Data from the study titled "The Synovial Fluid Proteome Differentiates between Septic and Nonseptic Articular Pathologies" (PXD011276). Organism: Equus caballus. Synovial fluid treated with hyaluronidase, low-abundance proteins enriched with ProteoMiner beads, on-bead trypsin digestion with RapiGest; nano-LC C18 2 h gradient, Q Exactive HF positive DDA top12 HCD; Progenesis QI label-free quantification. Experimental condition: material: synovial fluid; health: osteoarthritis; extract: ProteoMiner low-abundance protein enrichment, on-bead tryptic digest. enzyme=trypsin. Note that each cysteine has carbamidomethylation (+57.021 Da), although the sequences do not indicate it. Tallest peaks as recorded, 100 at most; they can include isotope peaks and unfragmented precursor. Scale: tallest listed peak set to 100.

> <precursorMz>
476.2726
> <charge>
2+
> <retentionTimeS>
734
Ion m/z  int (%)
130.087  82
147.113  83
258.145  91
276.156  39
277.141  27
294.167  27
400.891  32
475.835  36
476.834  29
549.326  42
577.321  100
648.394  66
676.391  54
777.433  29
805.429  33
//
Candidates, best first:
#1 HRSPVVEK - secure
Mods: none
Elemental formula: C41H70N14O12
Calculated monoisotopic mass: 950.5298 Da
Matched intensity: 87%
Precursor neutral mass: 950.531 Da
Residues the ladder does not order: H1-R2, S3-V5
Assignments: 130.087 -> y1-NH3, 147.113 -> y1, 258.145 -> y2-H2O, 276.156 -> y2, 277.141 -> b2-NH3, 294.167 -> b2, 549.326 -> a5, 577.321 -> b5, 648.394 -> a6, 676.391 -> b6, 777.433 -> a7, 805.429 -> b7